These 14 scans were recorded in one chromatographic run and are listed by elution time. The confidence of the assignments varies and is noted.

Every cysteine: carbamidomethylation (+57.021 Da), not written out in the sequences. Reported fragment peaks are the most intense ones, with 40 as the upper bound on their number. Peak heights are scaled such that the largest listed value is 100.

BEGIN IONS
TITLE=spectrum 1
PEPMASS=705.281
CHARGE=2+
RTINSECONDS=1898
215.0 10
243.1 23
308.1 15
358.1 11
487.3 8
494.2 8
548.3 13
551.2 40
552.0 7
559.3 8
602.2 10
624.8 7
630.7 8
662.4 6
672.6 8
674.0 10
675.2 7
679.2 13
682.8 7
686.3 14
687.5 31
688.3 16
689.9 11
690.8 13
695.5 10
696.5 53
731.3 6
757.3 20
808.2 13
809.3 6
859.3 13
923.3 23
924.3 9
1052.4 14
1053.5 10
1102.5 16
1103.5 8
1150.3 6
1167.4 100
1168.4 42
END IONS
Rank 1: unidentified

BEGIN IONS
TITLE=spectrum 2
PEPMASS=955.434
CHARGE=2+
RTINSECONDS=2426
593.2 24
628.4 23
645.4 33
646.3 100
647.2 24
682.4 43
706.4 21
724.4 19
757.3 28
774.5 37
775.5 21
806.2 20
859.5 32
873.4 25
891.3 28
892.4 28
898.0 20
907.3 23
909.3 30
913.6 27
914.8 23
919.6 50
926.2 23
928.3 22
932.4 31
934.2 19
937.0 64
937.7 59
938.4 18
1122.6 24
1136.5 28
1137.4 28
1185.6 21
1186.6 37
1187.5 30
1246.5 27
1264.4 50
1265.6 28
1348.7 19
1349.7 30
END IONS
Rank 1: SEGDTAYGQQVQPN[Deamidated]TWK
How sure: 80%
Other contenders: another sequence or form [20%]
What each peak is:
y5: 646.3
y5 M+1: 647.2
b7-H2O: 706.4
b7: 724.4
y6-NH3: 757.3
y6: 774.5
y6 M+1: 775.5
y7: 873.4
b9-H2O: 891.3
b9-NH3: 892.4
b9: 909.3
b11: 1136.5
y10: 1186.6
y10 M+1: 1187.5
b12-H2O: 1246.5
b12: 1264.4
b12 M+1: 1265.6
y11: 1349.7

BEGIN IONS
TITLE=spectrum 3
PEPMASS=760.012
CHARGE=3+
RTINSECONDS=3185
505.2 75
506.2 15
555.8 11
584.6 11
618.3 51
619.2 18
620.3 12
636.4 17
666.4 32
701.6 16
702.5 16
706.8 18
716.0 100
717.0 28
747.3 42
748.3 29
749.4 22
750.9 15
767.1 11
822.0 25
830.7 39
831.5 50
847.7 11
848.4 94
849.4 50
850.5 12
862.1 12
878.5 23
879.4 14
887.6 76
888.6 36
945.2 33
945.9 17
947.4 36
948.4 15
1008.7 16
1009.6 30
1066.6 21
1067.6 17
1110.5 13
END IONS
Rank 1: unknown

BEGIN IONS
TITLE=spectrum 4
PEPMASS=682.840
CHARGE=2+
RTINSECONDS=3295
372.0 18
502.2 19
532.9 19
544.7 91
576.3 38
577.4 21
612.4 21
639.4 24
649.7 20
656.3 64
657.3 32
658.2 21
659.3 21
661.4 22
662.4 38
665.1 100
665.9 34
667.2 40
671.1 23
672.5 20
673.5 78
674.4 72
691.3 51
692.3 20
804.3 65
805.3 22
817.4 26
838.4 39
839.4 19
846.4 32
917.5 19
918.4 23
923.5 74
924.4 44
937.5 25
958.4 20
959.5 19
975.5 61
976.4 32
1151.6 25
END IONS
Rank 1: EFLGNLDNN[Deamidated]SLK
How sure: 60%
Other contenders: EFLGNLDN[Deamidated]NSLK [35%]
The site of the modification is ambiguous.
Protein match: Lactadherin (Mfge8, P21956) | Species: Mus musculus
What each peak is for the leading candidate:
b3-H2O: 372.0
y10^2+: 544.7
y5: 576.3
b6-H2O: 656.3
b6-H2O M+1: 657.3
precursor-H2O^2+: 673.5
y6: 691.3
y6 M+1: 692.3
y7: 804.3
y7 M+1: 805.3
y8: 918.4
y9-NH3: 958.4
y9: 975.5
y9 M+1: 976.4

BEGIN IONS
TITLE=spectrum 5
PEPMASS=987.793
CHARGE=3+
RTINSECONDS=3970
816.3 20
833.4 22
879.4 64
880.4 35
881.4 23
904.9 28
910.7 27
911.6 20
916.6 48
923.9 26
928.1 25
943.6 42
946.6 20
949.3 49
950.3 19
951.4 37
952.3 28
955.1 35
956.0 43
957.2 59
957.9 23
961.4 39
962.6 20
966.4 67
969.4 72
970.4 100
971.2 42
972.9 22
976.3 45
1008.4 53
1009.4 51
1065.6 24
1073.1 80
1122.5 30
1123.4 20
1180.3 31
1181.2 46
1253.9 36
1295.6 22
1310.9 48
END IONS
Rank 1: DPQNM[Oxidation]DVEYTEVEVSSLEPHQALGTR picked at isotope +1
How sure: 85%
Other contenders: DP[Oxidation]QNMDVEYTEVEVSSLEPHQALGTR picked at isotope +1 [5%]
The site of the modification is ambiguous.
Chemical formula: C124H194N34O48S | Protein match: Platelet endothelial cell adhesion molecule (Pecam1, Q08481) | Species: Mus musculus
What each peak is for the leading candidate:
b7: 816.3
b14^2+: 833.4
y8: 879.4
y8 M+1: 880.4
y25^3+: 949.3
y9 or y18^2+: 1008.4
y19^2+: 1073.1
y20^2+: 1122.5
y21^2+: 1180.3
y22^2+: 1253.9
y12: 1295.6
y23^2+: 1310.9

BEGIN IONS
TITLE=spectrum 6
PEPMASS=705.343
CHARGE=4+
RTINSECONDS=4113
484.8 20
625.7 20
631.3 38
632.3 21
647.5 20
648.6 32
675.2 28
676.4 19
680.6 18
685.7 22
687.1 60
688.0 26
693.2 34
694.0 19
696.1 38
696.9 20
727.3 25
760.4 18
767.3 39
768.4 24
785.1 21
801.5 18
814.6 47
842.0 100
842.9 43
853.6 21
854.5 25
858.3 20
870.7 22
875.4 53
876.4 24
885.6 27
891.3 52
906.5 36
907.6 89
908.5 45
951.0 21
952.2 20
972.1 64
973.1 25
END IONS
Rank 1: LKEEIDLLNRDLDDMEDENEQLK picked at isotope +1
How sure: 98%
Other contenders: none
Chemical formula: C117H193N31O47S | Protein match: PRKC apoptosis WT1 regulator protein (Pawr, Q925B0) | Species: Mus musculus
What each peak is:
y10^2+: 625.7
y5: 631.3
b16^3+: 648.6
b17^3+: 687.1
b12^2+: 727.3
y6: 760.4
b14^2+: 842.0
y7-NH3: 858.3
y7: 875.4
y7 M+1: 876.4
b22^3+: 891.3
b15^2+: 907.6
b16^2+: 972.1

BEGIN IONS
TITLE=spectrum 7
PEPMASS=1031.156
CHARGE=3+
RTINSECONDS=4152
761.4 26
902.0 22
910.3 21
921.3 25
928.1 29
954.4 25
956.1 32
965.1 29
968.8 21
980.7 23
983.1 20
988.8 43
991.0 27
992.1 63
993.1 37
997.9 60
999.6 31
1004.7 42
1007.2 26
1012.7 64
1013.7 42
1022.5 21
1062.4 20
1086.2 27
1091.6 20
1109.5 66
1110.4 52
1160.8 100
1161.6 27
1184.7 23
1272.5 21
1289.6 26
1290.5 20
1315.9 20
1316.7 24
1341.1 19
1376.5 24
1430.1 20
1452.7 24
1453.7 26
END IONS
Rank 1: VITN[Deamidated]QYNSPTGLYSSENISNFNNAVESK
How sure: 25%
Other contenders: VITNQYN[Deamidated]SPTGLYSSENISNFNNAVESK [20%]; VITNQ[Deamidated]YNSPTGLYSSENISNFNNAVESK [15%]; another sequence or form [40%]
The site of the modification is ambiguous.
What each peak is for the leading candidate:
y7: 761.4
y16^2+: 902.0
b8: 921.3
b18-H2O^2+: 983.1
b18^2+: 992.1
y9: 1022.5
y20^2+: 1086.2
y10: 1109.5
y10 M+1: 1110.4
b12-NH3: 1272.5
b12: 1289.6
b12 M+1: 1290.5
b24^2+: 1315.9
b26^2+: 1430.1
b13: 1452.7
b13 M+1: 1453.7

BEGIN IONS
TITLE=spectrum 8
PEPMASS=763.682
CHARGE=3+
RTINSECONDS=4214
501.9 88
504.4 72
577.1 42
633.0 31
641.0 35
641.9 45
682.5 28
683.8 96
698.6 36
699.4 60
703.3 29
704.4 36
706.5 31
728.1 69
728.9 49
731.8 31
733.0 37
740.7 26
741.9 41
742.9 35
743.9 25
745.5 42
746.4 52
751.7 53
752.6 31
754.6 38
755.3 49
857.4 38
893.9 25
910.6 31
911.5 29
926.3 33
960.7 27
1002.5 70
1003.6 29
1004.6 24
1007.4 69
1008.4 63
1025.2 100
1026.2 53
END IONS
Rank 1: no peptide assigned

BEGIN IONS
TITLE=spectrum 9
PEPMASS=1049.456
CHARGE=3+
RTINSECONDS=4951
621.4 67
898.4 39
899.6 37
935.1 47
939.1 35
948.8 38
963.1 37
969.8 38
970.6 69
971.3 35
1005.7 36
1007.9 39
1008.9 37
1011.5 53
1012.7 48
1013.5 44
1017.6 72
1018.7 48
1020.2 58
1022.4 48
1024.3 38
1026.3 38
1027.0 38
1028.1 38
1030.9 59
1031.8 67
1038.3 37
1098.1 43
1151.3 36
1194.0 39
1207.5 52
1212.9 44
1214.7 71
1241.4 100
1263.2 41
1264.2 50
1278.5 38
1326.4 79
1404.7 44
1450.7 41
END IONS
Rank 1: MTEEEVEM[Oxidation]LVAGHEDSN[Deamidated]GCINYEAFVR
How sure: 75%
Other contenders: another sequence or form [25%]
What each peak is:
y5: 621.4
y7: 898.4
y16^2+: 935.1
y17^2+: 970.6
y8: 1011.5
y18^2+: 1020.2
b10: 1207.5
y21^2+: 1214.7
y22^2+: 1264.2
b11: 1278.5

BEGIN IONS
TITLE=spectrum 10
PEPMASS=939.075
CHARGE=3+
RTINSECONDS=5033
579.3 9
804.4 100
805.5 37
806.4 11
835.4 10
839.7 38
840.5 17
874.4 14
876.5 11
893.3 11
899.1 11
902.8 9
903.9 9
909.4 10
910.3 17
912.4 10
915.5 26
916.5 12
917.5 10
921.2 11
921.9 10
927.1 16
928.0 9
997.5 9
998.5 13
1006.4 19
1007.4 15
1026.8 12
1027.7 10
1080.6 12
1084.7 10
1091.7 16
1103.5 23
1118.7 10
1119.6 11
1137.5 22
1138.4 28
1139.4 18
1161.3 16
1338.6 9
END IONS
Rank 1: NMN[Deamidated]CIEM[Oxidation]GGNPLENSGFEPGAFDGLK
How sure: 40%
Other contenders: N[Deamidated]MNCIEM[Oxidation]GGNPLENSGFEPGAFDGLK [25%]; NMNCIEM[Oxidation]GGN[Deamidated]PLENSGFEPGAFDGLK [15%]; N[Deamidated]M[Oxidation]NCIEMGGNPLENSGFEPGAFDGLK [5%]; another sequence or form [15%]
The site of the modification is ambiguous.
Protein match: Biglycan (Bgn, P28653) | Species: Mus musculus
What each peak is for the leading candidate:
y5: 579.3
y8: 804.4
y8 M+1: 805.5
y16^2+: 839.7
b7-NH3: 893.3
b7: 910.3
y9-H2O: 915.5
b18-H2O^2+: 997.5
b9-H2O or b18^2+: 1006.4
y10: 1080.6
y21^2+: 1091.7
y11: 1137.5
b10: 1138.4
b10 M+1: 1139.4
y13: 1338.6

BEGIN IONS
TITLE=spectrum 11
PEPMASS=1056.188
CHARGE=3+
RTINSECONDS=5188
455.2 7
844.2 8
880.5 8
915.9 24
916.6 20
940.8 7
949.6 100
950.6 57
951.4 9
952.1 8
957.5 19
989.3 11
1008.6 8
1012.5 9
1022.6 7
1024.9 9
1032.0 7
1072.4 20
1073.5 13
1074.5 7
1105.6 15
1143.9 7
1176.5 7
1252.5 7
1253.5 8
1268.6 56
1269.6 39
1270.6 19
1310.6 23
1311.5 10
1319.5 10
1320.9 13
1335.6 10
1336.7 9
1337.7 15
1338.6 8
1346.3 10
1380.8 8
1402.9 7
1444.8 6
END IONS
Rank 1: DRAEWADIDPVPQNDGPNPVVQIIYSEK picked at isotope +1
How sure: 20%
Other contenders: DRAEWADIDPVPQNDGPN[Deamidated]PVVQIIYSEK [15%]; DRAEWADIDPVPQN[Deamidated]DGPNPVVQIIYSEK [5%]; DRAEWADIDPVPQNDGPNPVVQ[Deamidated]IIYSEK [5%]; another sequence or form [55%]
What each peak is for the leading candidate:
b4-NH3: 455.2
b7: 844.2
y7: 880.5
y17^2+: 949.6
b8: 957.5
b9: 1072.4
b9 M+1: 1073.5
b21^2+: 1143.9
b11: 1268.6
b11 M+1: 1269.6
b24^2+: 1320.9
a12: 1337.7

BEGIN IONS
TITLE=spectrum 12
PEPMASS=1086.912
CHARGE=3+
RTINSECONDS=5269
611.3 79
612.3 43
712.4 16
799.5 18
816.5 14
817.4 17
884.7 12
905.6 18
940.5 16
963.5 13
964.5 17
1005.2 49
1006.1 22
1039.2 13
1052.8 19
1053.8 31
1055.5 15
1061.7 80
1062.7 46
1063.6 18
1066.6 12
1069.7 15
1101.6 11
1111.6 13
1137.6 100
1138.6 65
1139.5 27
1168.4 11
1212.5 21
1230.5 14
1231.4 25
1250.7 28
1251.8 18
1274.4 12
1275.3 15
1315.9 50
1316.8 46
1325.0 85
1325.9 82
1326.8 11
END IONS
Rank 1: CAATN[Deamidated]AAGTTQSHVLLLVQALPQISTPPEIR
How sure: 30%
Other contenders: CAATNAAGTTQ[Deamidated]SHVLLLVQALPQISTPPEIR [15%]; another sequence or form [55%]
The site of the modification is ambiguous.
What each peak is for the leading candidate:
y5: 611.3
y6: 712.4
y7 or b16^2+: 799.5
b18^2+: 905.6
b20^2+: 1005.2
b21-H2O^2+: 1052.8
b21^2+: 1061.7
b22-NH3^2+ or b22-H2O^2+: 1101.6
y10: 1137.6
y10 M+1: 1138.6
y11: 1250.7
y11 M+1: 1251.8
b25^2+: 1274.4
b26^2+: 1325.0

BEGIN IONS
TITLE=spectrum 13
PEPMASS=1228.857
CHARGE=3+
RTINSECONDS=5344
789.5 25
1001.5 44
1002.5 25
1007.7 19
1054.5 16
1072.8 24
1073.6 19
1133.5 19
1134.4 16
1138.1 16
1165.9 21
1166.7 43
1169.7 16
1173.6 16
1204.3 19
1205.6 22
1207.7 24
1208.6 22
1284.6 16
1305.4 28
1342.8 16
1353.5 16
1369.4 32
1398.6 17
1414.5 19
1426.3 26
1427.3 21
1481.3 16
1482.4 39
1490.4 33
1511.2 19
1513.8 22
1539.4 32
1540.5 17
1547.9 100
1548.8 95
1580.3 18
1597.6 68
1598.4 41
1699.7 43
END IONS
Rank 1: NGDGFVDQDEYIADMFSHEDNGPEPDWVLSER picked at isotope +1
How sure: 65%
Other contenders: NGDGFVDQDEYIADMFSHEDN[Deamidated]GPEPDWVLSER [15%]; another sequence or form [20%]
A deamidated peptide is hard to tell from a heavier isotope of the unmodified one.
Protein match: Reticulocalbin-1 (Rcn1, Q05186) | Species: Mus musculus
What each peak is for the leading candidate:
y6: 789.5
y8: 1001.5
y8 M+1: 1002.5
y17^2+: 1007.7
y18^2+: 1072.8
y29^3+: 1133.5
y20^2+: 1165.9
y11: 1284.6
b12: 1353.5
y12: 1398.6
y24^2+: 1426.3
y25-H2O^2+: 1481.3
y25^2+: 1490.4
y13: 1513.8
b14 or y26-NH3^2+: 1539.4
y26^2+: 1547.9
y27^2+: 1597.6

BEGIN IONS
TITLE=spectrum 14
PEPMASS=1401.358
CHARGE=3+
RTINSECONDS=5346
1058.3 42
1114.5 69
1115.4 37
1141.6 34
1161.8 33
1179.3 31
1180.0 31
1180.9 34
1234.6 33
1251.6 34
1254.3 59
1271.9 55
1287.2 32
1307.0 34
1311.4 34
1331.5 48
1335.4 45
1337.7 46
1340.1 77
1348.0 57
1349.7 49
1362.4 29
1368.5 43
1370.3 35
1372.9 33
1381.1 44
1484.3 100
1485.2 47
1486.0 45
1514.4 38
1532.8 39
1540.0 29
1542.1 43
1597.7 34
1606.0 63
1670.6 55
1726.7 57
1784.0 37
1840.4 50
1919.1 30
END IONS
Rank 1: IFLM[Oxidation]DLNEQNPEAQALEISGGLDQESLNPHGISTFIDK picked at isotope +2
How sure: 55%
Other contenders: another sequence or form [45%]
What each peak is:
y20^2+: 1058.3
y10 or y21^2+: 1114.5
y22^2+: 1179.3
b10: 1234.6
b11: 1331.5
y25^2+: 1335.4
y32^2+: 1726.7

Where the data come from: The sample was taken from Mus musculus. Protease used: trypsin. Instrument: Orbitrap Fusion Lumos (fragmentation by CID). Fragment m/z values are accurate only to about 0.5.